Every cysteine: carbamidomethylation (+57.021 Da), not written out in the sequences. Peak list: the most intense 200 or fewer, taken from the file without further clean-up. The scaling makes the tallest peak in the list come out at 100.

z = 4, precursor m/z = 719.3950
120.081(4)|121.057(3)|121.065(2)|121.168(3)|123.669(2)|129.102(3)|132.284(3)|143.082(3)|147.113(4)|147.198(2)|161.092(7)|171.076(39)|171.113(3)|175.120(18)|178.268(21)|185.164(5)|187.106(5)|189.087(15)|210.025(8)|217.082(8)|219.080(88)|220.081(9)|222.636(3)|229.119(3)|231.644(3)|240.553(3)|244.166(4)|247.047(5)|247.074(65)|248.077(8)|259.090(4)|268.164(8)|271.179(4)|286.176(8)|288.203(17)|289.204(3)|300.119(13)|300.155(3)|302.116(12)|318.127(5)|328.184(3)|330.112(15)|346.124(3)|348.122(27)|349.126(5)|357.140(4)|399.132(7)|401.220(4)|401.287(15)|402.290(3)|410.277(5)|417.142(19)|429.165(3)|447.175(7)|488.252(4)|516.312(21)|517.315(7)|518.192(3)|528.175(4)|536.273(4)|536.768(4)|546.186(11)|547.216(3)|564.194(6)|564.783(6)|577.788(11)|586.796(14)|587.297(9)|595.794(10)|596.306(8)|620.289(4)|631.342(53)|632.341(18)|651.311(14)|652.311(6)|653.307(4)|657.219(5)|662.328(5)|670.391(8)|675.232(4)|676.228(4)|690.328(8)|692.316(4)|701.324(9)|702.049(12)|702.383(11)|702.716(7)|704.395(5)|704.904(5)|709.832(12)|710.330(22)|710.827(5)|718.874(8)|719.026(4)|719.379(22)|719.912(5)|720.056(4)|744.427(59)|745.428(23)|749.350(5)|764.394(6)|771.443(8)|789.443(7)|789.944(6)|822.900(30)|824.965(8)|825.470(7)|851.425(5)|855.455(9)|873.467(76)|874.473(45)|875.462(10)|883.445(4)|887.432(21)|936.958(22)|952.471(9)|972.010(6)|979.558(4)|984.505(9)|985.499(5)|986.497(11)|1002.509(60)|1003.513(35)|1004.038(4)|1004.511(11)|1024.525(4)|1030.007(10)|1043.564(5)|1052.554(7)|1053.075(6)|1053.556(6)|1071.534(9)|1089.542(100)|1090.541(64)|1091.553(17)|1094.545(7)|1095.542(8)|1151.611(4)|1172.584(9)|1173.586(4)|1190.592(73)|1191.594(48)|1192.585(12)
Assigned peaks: 120.081 F immonium, 129.102 y1-H2O, 147.113 y1, 410.277 b4, 670.391 b6, 702.049 y21+++, 702.383 y21+++ 13C, 702.716 y21+++ 13C2, 704.395 y13++, 704.904 y13++ 13C, 771.443 b7, 789.443 y15++, 789.944 y15++ 13C, 824.965 y16++, 825.470 y16++ 13C, 855.455 b17++, 979.558 y9, 1004.038 y20++, 1043.564 y21-H2O++, 1052.554 y21++
Proposed peptide: KPALPYTPGSDVAGIIESVGDKVSAFKK
Estimated probability: 0.90
Modifications: none; Chemical formula: C131H212N32O40; Precursor error: -1.0 ppm; Explained intensity: 7%; Bonds covered: 10 of 27; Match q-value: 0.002; Measured neutral mass: 2873.551 Da; Order not shown by the fragments: K1-L4, P5-Y6, G9-V12, G14-I15, I16-E17, S18-V19, G20-K27

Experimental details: Species: Mus musculus. Conditions of this sample: material: kidney; time: adult; extract: 80S ribosome (monosome) proteins. Enzyme used for proteolysis: trypsin. These are HCD spectra acquired on Orbitrap Fusion Lumos.